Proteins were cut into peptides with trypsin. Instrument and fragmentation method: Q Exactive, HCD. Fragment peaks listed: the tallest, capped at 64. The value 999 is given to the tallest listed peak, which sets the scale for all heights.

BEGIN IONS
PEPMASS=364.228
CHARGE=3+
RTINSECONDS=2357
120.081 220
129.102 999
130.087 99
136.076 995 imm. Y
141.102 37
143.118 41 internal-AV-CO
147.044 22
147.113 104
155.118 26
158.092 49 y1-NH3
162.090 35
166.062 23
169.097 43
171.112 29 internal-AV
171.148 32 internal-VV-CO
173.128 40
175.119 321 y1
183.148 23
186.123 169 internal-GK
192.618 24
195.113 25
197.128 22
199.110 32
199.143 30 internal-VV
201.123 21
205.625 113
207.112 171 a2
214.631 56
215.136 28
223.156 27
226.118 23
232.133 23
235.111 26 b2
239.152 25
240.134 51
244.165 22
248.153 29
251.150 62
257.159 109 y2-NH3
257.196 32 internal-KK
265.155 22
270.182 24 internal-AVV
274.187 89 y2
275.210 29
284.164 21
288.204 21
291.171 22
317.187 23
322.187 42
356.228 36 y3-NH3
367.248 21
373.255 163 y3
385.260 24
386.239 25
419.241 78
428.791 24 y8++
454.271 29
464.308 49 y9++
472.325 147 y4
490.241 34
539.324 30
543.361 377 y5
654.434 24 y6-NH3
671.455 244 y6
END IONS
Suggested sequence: YAGKKAVVVR (prob. 0.99)
Intensity explained: 54%; Measured neutral mass: 1089.662 Da; Residues whose order the peaks leave open: G3-K4